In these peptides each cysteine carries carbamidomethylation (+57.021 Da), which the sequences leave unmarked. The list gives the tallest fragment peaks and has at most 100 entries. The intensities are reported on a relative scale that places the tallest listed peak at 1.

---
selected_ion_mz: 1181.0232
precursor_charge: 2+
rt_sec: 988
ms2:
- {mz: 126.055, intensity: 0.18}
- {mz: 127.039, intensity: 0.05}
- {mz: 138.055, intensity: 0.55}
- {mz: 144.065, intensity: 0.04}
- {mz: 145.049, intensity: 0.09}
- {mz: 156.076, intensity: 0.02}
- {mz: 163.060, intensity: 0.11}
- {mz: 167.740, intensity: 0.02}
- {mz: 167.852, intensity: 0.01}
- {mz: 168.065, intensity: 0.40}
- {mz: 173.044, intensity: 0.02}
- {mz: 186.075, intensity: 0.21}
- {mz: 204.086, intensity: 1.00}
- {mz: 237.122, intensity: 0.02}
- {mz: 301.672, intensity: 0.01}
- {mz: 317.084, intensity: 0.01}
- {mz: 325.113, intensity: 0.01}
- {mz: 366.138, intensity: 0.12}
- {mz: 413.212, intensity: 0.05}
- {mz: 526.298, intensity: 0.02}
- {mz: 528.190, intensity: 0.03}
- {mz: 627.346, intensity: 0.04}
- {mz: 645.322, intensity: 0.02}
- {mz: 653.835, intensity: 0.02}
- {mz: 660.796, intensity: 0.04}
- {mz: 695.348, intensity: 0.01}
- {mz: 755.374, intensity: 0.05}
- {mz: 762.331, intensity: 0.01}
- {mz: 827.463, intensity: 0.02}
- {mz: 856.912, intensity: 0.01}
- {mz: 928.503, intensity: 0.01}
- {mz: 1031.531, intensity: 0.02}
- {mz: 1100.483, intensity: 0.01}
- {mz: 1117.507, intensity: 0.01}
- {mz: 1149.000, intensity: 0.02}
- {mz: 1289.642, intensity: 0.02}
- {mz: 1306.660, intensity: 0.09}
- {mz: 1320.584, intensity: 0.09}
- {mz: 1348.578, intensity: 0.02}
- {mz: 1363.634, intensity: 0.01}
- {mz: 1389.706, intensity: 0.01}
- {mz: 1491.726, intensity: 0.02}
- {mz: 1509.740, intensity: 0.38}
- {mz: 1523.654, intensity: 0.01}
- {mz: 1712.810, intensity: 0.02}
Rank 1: TYN[+1054.3700]TSITIHEK
How sure: high, 90%
PTMs: an N-glycan of composition HexNAc2Hex4 on N3
Calculated mass: 2360.0265 Da
Error: +2.3 ppm
Source protein: Mucin-2 (Fcgbpl1, E9PVG8)
Residues: 1318-1328
Observed mass: 2360.032 Da
Order not shown by the fragments: T1-N3, S5-I6, E10-K11
Fragment annotation:
204.086,HexNAc oxonium
138.055,HexNAc fragment oxonium
168.065,HexNAc-2H2O oxonium
1509.740,Y1
186.075,HexNAc-H2O oxonium
366.138,HexHexNAc oxonium
1306.660,Y0
755.374,Y1^2
413.212,y3
627.346,y5
144.065,HexNAc fragment oxonium
528.190,Hex2HexNAc oxonium
237.122,a2
1031.531,b9
1712.810,Y2
653.835,Y0^2
827.463,y7
526.298,y4
928.503,y8
856.912,Y2^2

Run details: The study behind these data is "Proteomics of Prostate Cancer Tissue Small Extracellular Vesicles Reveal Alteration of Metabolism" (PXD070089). Organism: Mus musculus. The study compares the proteome of small extracellular vesicles isolated from orthotopic prostate tumours in nude mice with those from normal prostate tissue, to find metabolic changes linked to prostate cancer. Tumours came from implanted luciferase-labelled prostate cancer cells, and tissues were harvested after four weeks. Conditions of this sample: material: prostate tissue small extracellular vesicles; extract: ultracentrifugation with iodixanol density cushion. Protease used: trypsin. Measured on Q Exactive HF (HCD).